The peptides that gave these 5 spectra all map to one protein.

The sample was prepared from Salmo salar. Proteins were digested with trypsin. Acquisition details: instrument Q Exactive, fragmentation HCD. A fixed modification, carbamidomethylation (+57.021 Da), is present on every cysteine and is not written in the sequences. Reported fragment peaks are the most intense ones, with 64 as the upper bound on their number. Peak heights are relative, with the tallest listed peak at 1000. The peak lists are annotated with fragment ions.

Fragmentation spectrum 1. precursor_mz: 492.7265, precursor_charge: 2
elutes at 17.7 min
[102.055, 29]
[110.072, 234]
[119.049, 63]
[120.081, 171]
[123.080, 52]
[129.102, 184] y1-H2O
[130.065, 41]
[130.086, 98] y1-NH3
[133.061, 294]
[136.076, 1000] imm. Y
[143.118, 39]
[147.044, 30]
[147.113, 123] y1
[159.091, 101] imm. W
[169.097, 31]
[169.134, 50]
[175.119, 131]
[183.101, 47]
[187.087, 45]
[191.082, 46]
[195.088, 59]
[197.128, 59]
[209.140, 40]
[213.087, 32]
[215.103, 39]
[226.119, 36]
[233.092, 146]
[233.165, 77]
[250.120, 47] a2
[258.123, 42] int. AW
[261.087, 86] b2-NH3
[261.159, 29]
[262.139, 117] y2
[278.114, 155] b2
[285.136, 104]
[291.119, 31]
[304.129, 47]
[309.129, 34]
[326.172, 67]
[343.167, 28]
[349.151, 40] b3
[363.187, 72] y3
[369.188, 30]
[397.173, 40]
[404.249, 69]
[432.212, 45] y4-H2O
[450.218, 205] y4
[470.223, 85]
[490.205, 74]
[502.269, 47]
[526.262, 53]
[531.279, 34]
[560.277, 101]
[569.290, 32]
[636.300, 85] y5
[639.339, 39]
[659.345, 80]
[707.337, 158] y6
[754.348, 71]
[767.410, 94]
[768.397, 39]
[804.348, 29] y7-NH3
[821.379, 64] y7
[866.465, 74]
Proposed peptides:
#1 YNAWSTDK 0.99

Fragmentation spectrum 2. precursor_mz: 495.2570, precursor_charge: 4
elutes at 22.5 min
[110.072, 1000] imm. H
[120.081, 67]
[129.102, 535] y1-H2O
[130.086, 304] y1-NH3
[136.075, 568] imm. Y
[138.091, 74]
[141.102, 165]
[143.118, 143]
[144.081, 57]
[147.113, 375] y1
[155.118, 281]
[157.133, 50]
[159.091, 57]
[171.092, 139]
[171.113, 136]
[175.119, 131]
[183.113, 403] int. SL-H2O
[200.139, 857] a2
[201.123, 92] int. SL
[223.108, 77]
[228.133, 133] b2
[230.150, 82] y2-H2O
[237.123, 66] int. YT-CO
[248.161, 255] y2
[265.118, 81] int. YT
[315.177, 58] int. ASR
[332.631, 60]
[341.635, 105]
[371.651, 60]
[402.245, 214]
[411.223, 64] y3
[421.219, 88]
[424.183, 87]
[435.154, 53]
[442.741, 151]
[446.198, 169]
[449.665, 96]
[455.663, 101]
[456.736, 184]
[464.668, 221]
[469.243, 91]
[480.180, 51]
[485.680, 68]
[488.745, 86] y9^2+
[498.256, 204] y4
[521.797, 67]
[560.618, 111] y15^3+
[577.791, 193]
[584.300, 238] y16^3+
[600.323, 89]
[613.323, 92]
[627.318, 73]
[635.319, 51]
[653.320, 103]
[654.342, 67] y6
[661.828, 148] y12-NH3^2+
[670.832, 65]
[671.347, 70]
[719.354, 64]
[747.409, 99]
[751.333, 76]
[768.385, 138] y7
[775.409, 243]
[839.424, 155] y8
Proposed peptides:
#1 NLASRPYSLHANGVSYTK 0.99

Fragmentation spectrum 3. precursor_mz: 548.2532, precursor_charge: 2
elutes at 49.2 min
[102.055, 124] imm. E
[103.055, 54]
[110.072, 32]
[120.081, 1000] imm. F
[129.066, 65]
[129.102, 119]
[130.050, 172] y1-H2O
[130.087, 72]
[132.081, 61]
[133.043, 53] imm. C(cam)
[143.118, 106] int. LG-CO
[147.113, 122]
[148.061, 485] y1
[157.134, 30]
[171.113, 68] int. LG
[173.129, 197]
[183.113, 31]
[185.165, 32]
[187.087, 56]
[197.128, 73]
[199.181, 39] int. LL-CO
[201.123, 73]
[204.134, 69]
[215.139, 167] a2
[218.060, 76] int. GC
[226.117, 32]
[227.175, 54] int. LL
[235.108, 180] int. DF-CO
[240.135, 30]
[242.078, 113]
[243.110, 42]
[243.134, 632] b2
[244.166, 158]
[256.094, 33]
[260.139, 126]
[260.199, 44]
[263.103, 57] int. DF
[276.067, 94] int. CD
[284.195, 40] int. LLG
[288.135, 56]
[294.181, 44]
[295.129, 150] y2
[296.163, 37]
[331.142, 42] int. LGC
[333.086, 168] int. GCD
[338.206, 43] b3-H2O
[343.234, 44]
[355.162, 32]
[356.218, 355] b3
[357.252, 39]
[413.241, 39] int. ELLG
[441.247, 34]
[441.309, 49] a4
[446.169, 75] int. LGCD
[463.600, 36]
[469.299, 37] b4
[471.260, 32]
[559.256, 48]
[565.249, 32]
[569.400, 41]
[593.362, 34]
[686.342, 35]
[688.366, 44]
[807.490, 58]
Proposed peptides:
#1 IELLGCDFE 0.99

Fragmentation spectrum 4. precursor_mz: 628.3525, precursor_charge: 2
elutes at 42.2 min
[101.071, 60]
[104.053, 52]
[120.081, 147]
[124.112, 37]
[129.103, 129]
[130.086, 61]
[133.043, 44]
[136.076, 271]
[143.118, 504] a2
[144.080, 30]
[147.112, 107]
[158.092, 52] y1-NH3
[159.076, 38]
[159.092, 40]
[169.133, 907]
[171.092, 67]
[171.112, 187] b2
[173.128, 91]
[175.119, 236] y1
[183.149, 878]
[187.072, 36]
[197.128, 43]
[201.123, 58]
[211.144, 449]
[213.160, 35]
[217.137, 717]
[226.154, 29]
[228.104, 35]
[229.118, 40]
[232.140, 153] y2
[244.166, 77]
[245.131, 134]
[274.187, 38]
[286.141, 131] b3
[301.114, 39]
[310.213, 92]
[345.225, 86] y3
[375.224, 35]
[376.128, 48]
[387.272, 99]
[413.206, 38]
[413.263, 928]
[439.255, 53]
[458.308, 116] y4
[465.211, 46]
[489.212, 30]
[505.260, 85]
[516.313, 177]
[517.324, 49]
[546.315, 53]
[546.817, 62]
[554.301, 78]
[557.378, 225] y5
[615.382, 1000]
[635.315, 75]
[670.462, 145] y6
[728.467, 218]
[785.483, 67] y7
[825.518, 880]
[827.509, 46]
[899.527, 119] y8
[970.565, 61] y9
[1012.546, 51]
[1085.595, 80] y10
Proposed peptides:
#1 GIDANDIVLLGR 0.99

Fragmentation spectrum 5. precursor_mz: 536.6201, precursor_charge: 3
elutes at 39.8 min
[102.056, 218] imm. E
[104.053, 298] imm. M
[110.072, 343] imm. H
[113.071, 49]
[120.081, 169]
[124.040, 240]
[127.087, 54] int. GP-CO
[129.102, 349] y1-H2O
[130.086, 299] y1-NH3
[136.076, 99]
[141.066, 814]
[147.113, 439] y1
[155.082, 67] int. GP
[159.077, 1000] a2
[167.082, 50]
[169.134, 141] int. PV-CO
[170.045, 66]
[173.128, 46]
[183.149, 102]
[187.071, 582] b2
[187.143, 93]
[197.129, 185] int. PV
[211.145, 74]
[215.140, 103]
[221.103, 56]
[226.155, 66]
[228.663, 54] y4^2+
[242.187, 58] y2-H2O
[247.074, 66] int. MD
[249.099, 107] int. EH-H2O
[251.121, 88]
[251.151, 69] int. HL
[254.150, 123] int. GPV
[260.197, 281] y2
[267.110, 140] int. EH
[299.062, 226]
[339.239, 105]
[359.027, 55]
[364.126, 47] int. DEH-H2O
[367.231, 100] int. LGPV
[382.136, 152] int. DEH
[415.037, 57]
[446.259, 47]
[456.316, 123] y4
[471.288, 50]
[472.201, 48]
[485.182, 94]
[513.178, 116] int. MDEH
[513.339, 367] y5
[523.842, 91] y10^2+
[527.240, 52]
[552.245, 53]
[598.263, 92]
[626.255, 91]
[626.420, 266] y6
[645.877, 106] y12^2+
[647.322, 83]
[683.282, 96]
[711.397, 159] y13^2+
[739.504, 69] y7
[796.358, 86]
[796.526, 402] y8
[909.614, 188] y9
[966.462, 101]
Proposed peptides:
#1 GEMDEHLGILGPVIK 0.99

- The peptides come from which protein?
  ferroxidase (f5, A0A1S3NXF1).